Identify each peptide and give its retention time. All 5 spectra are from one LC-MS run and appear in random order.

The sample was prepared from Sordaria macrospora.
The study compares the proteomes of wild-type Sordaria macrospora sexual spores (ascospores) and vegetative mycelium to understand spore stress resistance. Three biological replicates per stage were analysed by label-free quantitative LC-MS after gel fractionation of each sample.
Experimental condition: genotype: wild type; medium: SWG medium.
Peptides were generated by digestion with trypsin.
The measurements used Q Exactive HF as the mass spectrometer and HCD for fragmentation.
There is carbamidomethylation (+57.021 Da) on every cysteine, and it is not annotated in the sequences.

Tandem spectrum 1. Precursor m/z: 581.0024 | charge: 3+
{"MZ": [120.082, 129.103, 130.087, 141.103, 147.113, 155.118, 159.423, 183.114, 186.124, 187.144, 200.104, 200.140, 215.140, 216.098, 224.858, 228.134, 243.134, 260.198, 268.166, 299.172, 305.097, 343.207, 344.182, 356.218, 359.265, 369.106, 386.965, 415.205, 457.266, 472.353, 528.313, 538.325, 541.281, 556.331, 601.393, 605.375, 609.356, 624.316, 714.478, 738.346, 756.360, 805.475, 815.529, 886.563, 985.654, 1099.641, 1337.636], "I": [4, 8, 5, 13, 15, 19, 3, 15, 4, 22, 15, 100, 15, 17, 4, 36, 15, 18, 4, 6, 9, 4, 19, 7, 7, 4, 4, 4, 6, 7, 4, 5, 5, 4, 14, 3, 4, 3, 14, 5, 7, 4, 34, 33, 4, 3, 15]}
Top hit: NIAQNTNVATIELVLK - very strong
Ion assignments:
| m/z | ion |
|---|---|
| 129.103 | y1-H2O |
| 130.087 | y1-NH3 |
| 147.113 | y1 |
| 187.144 | internal TI-CO |
| 200.104 | internal AQ |
| 200.140 | a2 |
| 215.140 | internal TI |
| 216.098 | internal NT |
| 228.134 | b2 |
| 243.134 | internal IE |
| 260.198 | y2 |
| 299.172 | b3 |
| 344.182 | internal TIE |
| 356.218 | internal IEL |
| 359.265 | y3 |
| 457.266 | internal TIEL |
| 472.353 | y4 |
| 541.281 | b5 |
| 601.393 | y5 |
| 624.316 | b6-H2O |
| 714.478 | y6 |
| 738.346 | b7-H2O |
| 756.360 | b7 |
| 805.475 | y15-NH3(2+) |
| 815.529 | y7 |
| 886.563 | y8 |
RT: 59.1 min

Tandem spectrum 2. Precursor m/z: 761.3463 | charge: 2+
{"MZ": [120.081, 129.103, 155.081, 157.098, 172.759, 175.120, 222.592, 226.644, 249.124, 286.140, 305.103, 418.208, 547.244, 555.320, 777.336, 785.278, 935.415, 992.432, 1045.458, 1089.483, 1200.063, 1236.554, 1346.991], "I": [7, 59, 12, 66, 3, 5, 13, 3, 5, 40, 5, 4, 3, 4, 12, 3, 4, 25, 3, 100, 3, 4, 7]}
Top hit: GVEFPGGTTEENER - very strong
Ion assignments:
| m/z | ion |
|---|---|
| 120.081 | F immonium |
| 129.103 | a2 |
| 155.081 | internal PG |
| 157.098 | b2 |
| 175.120 | y1 |
| 286.140 | b3 |
| 418.208 | y3 |
| 547.244 | y4 |
| 777.336 | y6 |
| 935.415 | y8 |
| 992.432 | y9 |
| 1089.483 | y10 |
| 1236.554 | y11 |
RT: 24.3 min

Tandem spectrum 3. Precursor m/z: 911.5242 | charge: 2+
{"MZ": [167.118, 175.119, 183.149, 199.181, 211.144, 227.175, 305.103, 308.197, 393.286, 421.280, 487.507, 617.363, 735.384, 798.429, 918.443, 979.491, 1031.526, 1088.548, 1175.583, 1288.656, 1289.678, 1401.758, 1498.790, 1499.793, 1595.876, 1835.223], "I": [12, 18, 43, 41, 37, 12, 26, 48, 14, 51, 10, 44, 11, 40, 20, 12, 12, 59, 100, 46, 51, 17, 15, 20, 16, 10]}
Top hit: IIPPILSGLADDVETIR - very strong
Ion assignments:
| m/z | ion |
|---|---|
| 175.119 | y1 |
| 183.149 | internal IP-CO |
| 199.181 | a2 |
| 211.144 | internal IP |
| 227.175 | b2 |
| 308.197 | internal IPP |
| 393.286 | a4 |
| 421.280 | b4 |
| 617.363 | y5 |
| 798.429 | y15(2+) |
| 918.443 | y8 |
| 1031.526 | y9 |
| 1088.548 | y10 |
| 1175.583 | y11 |
| 1288.656 | y12 |
| 1401.758 | y13 |
| 1498.790 | y14 |
| 1499.793 | y14 isotope |
| 1595.876 | y15 |
RT: 78.8 min

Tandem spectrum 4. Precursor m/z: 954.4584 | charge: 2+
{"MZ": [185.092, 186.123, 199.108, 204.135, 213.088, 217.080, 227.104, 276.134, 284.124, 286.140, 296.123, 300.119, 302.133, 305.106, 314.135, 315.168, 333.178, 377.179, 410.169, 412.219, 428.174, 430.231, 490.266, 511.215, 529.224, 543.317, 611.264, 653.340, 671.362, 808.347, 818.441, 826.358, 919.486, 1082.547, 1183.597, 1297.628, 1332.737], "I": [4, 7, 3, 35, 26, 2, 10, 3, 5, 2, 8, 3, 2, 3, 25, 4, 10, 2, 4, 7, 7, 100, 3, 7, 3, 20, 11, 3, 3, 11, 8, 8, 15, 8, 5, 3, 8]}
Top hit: (pyro)-QVSPDTNTYTFQLPEGK - very strong
Ion assignments:
| m/z | ion |
|---|---|
| 185.092 | internal SP |
| 186.123 | y2-H2O |
| 199.108 | internal PE-CO |
| 204.135 | y2 |
| 213.088 | internal PD |
| 217.080 | internal DT |
| 227.104 | internal PE |
| 276.134 | internal FQ |
| 284.124 | internal PEG |
| 296.123 | internal PDT-H2O |
| 300.119 | internal SPD |
| 314.135 | internal PDT |
| 315.168 | y3-H2O |
| 333.178 | y3 |
| 377.179 | b4-H2O |
| 412.219 | y4-H2O |
| 428.174 | internal PDTN |
| 430.231 | y4 |
| 490.266 | internal TFQL |
| 529.224 | internal PDTNT |
| 543.317 | y5 |
| 611.264 | b6 |
| 671.362 | y6 |
| 808.347 | b8-H2O |
| 818.441 | y7 |
| 826.358 | b8 |
| 919.486 | y8 |
| 1082.547 | y9 |
| 1183.597 | y10 |
| 1297.628 | y11 |
RT: 65.1 min

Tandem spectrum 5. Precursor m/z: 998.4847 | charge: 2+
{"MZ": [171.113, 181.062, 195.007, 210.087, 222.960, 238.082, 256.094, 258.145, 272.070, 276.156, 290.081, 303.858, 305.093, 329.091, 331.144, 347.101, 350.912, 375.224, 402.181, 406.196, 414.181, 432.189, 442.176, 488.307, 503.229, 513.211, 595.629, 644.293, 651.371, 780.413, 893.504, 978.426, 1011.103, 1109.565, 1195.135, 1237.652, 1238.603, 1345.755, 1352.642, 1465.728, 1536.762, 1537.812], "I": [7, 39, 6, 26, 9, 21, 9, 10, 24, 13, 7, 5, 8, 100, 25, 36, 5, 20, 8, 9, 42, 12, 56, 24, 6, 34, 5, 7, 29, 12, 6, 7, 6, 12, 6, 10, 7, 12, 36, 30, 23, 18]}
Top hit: ECGLALDQSEIEYLVEK - very strong
Ion assignments:
| m/z | ion |
|---|---|
| 171.113 | internal GL |
| 258.145 | y2-H2O |
| 272.070 | b2-H2O |
| 276.156 | y2 |
| 290.081 | b2 |
| 329.091 | b3-H2O |
| 331.144 | internal CGL |
| 347.101 | b3 |
| 375.224 | y3 |
| 402.181 | internal CGLA |
| 406.196 | internal IEY |
| 442.176 | b4-H2O |
| 488.307 | y4 |
| 513.211 | b5-H2O |
| 651.371 | y5 |
| 780.413 | y6 |
| 893.504 | y7 |
| 1109.565 | y9 |
| 1237.652 | y10 |
| 1352.642 | y11 |
| 1465.728 | y12 |
| 1536.762 | y13 |
RT: 68.6 min